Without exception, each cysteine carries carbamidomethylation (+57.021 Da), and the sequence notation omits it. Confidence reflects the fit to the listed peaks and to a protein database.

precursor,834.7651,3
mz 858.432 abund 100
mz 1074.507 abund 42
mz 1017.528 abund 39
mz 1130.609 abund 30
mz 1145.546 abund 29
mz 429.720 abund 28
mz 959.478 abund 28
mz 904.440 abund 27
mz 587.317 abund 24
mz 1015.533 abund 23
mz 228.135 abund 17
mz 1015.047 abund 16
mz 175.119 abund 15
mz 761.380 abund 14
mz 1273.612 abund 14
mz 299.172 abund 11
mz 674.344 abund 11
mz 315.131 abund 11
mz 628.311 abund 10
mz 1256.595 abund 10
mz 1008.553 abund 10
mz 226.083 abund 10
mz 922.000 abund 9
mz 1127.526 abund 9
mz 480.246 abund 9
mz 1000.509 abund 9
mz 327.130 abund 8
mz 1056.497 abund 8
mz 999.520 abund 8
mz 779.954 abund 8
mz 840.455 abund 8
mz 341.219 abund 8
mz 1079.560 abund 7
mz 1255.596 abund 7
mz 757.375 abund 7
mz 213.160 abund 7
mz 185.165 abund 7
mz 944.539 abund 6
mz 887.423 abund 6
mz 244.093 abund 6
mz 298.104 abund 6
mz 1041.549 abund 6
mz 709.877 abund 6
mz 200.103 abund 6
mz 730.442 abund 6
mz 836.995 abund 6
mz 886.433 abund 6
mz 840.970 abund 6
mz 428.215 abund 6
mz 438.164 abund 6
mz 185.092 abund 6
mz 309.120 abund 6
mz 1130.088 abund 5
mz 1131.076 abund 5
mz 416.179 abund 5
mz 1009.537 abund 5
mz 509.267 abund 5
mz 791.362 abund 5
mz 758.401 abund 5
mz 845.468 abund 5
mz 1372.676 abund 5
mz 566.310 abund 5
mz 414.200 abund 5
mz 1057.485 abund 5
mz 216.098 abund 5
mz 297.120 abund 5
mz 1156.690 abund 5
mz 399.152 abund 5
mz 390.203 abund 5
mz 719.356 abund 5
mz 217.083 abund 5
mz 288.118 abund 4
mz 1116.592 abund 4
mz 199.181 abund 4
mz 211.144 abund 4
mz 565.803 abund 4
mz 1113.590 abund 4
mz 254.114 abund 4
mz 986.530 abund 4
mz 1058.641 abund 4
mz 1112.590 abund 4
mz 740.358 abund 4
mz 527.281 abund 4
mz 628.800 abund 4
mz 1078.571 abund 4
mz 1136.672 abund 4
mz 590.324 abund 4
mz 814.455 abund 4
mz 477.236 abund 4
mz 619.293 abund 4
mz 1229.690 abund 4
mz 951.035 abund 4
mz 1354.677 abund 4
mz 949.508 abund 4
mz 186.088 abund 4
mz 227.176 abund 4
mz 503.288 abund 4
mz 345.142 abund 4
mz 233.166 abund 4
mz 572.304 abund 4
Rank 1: IGQESLEFILVQADTPSSPSIDR
Posterior probability: 0.99
PTMs: none; Chemical formula: C109H176N28O39; Monoisotopic mass: 2501.2649 Da; Precursor error: +3.4 ppm; Share of listed intensity explained: 68%; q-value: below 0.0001; Source protein: Neural cell adhesion molecule 1 (Ncam1, P13595); Protein's organism: Mus musculus; Measured neutral mass: 2501.273 Da
Peak identities:
175.119  y1
587.317  y5
674.344  y6
761.380  y7
858.432  y8
429.720  y8^2
959.478  y9
480.246  y9^2
1074.507  y10
1145.546  y11
1273.612  y12
1372.676  y13
299.172  b3
428.215  b4
757.375  b7
904.440  b8
1017.528  b9
1130.609  b10
1229.690  b11
1056.497  y10-H2O
1057.485  y10-NH3
1127.526  y11-H2O
1255.596  y12-H2O
886.433  b8-H2O
887.423  b8-NH3
999.520  b9-H2O
1000.509  b9-NH3
1112.590  b10-H2O
1113.590  b10-NH3
185.092  internal PS
185.165  internal LV-CO
186.088  internal GQ
199.181  internal IL-CO
200.103  internal QA
213.160  internal LV
217.083  internal ES
227.176  internal IL
228.135  internal VQ
288.118  internal ADT
297.120  internal GQE-H2O
315.131  internal GQE
327.130  internal QES-H2O
341.219  internal LVQ
345.142  internal QES
390.203  internal LEF
414.200  internal VQAD
416.179  internal QADT
477.236  internal SLEF
503.288  internal LEFI
1256.595  y12-H2O isotope

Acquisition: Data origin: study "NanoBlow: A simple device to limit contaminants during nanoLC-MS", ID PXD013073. Taxonomy: Mus musculus. Conditions of this sample: material: brain tryptic digest; dose: 100 ng peptide injected. Peptides were produced with trypsin as the protease. Measured on Q Exactive (HCD).